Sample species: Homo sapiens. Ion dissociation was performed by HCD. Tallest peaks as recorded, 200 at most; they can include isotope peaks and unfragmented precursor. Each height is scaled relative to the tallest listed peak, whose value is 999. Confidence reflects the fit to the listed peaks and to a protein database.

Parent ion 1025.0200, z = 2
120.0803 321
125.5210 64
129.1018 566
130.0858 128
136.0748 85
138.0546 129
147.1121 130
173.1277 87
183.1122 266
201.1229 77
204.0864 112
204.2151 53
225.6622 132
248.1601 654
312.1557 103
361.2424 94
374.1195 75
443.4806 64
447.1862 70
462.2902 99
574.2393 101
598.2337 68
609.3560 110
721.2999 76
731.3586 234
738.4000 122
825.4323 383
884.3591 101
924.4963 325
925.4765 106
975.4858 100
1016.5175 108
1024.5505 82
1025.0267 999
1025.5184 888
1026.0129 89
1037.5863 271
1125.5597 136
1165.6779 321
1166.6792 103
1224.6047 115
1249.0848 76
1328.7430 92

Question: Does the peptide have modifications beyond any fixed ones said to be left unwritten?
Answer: No modification to report.

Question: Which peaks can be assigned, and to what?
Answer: 147.1121 is y1 +K | 248.1601 is y2 +T | 361.2424 is y3 +I | 462.2902 is y4 +T | 609.3560 is y5 +F | 738.4000 is y6 +E | 825.4323 is y7 +S | 924.4963 is y8 +V | 1037.5863 is y9 +L | 1165.6779 is y10 +K | 1328.7430 is y11 +Y | 975.4858 is y16²⁺ | 201.1229 is b2 +VT | 574.2393 is b5 +EED | 721.2999 is b6 +F | 884.3591 is b7 +Y | 1224.6047 is b10 +KLV | 129.1018 is y1-H2O | 130.0858 is y1-NH3 | 183.1122 is b2-H2O | 312.1557 is b3-H2O | 173.1277 is a2 | 1016.5175 is parent-NH3²⁺ | 1025.0267 is parent²⁺ | 374.1195 is internal EED | 120.0803 is Imm-F | 136.0748 is Imm-Y | 1166.6792 is y10 M+1

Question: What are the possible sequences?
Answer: {"VTEEDFYKLVSEFTITK": "fairly confident"}

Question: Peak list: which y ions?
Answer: y1, y2, y3, y4, y5, y6, y7, y8, y9, y10, y11 and y16.

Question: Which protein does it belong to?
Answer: Bile salt-activated lipase (CEL, P19835), residues 359 to 375.

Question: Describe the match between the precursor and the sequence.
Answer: Since the calculated m/z is 1025.0250, the error works out to -4.8 ppm.